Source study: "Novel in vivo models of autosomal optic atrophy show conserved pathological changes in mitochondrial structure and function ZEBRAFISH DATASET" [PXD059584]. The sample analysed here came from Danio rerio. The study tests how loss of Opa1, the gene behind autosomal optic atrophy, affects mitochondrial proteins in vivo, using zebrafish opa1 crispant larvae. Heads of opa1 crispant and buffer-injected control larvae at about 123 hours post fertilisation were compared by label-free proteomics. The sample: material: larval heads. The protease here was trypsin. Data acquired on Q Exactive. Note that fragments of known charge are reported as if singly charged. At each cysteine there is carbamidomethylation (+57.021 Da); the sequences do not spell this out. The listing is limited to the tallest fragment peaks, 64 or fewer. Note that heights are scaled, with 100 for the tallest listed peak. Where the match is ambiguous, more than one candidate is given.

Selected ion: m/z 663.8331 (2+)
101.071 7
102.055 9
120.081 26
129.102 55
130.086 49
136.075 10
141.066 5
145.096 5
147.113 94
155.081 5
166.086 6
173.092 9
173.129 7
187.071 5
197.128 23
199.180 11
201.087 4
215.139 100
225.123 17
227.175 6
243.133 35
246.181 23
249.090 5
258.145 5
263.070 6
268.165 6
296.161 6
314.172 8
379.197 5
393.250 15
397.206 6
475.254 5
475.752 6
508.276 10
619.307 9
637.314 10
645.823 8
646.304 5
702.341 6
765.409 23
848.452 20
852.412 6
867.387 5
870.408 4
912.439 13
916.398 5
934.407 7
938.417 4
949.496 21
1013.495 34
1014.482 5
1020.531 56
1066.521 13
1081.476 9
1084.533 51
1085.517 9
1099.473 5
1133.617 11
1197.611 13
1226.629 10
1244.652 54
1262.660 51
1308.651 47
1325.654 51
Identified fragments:
* 147.113 = y1 +K
* 246.181 = y2 +V
* 393.250 = y3 +F
* 508.276 = y4 +D
* 637.314 = y5 +E
* 765.409 = y6 +K
* 912.439 = y7 +M(+15.99)
* 1013.495 = y8 +T
* 1084.533 = y9 +A
* 1197.611 = y10 +L
* 243.133 = b2 +EL
* 314.172 = b3 +A
* 934.407 = b8
* 1081.476 = b9 +F
* 129.102 = y1-H2O
* 130.086 = y1-NH3
* 619.307 = y5-H2O
* 848.452 = y7-CH4SO
* 949.496 = y8-CH4SO
* 1020.531 = y9-CH4SO
* 1066.521 = y9-H2O
* 1133.617 = y10-CH4SO
* 225.123 = b2-H2O
* 296.161 = b3-H2O
* 397.206 = b4-H2O
* 916.398 = b8-H2O
* 102.055 = a1
* 215.139 = a2
* 145.096 = int. AT-CO
* 155.081 = int. AT-H2O
* 173.092 = int. AT
* 249.090 = int. TM(+15.99)
* 258.145 = int. KE
* 120.081 = Imm-F
Top hit: ELATM(+15.99)KEDFVK
Posterior probability: 99%
Modifications: oxidation on M5; Elemental formula: C58H95N13O20S; Precursor mass error: -1.5 ppm; Share of listed intensity explained: 67%; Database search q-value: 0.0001; Order not fixed by the main ion series: none